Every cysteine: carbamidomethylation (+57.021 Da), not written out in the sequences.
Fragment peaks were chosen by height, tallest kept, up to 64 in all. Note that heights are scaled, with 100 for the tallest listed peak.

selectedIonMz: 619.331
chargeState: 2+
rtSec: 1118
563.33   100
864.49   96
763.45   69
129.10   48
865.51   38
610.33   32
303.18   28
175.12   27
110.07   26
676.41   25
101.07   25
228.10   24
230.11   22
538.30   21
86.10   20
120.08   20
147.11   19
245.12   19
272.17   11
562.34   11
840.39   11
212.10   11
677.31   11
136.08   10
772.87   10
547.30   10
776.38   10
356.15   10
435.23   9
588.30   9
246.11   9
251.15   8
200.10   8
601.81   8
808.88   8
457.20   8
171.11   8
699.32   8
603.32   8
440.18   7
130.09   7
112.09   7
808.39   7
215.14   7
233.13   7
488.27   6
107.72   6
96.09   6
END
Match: SGTQTSLPYRK [0.99]
Modifications: none | Elemental formula: C53H88N16O18 | Backbone bonds with an ion: 7 of 10 | Protein match: Ribokinase (100115590, A0A7M7LIW0) | Species: Nasonia vitripennis | Residues whose order the peaks leave open: S1-G2, P8-R10
Fragment matches: 86.10 = imm(L/I); 101.07 = imm(Q); 112.09 = imm(R-NH3); 129.10 = y_1-H2O; 130.09 = y_1-NH3; 136.08 = imm(Y); 147.11 = y_1; 212.10 = internal TQ-H2O; 228.10 = b_3-H2O; 230.11 = internal TQ; 246.11 = b_3; 356.15 = b_4-H2O; 457.20 = b_5-H2O; 488.27 = y_8-NH3++; 538.30 = y_9-H2O++; 547.30 = y_9++; 563.33 = y_4; 610.33 = prec-H2O++; 676.41 = y_5; 763.45 = y_6; 864.49 = y_7

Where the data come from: Taxon: Nasonia vitripennis. Proteins were proteolysed with trypsin. The instrument in this experiment was Q Exactive HF.